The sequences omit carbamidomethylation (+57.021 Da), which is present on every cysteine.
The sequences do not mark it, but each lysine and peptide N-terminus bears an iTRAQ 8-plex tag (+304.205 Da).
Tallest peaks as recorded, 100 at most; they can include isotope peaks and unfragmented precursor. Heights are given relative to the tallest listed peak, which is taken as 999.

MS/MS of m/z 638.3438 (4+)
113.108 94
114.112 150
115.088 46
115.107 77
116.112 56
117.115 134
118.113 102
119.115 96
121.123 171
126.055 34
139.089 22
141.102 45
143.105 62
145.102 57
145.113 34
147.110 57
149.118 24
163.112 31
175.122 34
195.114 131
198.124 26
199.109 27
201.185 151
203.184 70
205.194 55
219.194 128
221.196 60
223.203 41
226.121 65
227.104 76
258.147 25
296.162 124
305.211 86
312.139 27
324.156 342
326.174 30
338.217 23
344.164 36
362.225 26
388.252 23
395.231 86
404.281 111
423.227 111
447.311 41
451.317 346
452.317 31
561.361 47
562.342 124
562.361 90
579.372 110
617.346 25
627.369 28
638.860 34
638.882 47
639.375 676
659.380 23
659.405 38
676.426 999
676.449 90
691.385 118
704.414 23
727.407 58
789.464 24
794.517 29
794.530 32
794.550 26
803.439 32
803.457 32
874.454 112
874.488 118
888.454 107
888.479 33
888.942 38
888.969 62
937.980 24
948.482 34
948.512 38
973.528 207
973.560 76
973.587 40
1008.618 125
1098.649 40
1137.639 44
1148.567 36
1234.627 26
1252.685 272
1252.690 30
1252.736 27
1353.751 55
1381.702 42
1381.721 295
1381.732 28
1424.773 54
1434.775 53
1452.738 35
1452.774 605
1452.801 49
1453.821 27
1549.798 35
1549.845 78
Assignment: GKVDEDEAPPEVPQK (confidence 99%)
Modifications: only the fixed ones
Mass error: -25.2 ppm
Residues the ladder does not order: G1-K2, E5-D6, P10-E11
Fragment assignments:
113.11 reporter ion
114.11 reporter ion
115.11 reporter ion
116.11 reporter ion
117.12 reporter ion
118.11 reporter ion
119.12 reporter ion
121.12 reporter ion
305.21 tag ion
324.16 int(PPE)
388.25 y4++
447.31 b3++
451.32 y1
452.32 y1 13C
562.34 y2-NH3
579.37 y2
659.41 y3-NH3
676.43 y3
691.39 b7++
794.53 b2
888.48 b11++
1008.62 b4
1098.65 y7
1252.69 b6
1353.75 a7
1381.73 b7
1424.77 a8
1434.78 b8-H2O
1452.77 b8
1549.85 b9

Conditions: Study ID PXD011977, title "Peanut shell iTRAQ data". The material is from Arachis hypogaea. Recorded for this sample: run type: fraction series; material: shell; extract: high-pH reversed-phase peptide fraction; itraq channels: mixed treatment conditions. Proteolysis: trypsin. Instrument for these spectra: TripleTOF 5600.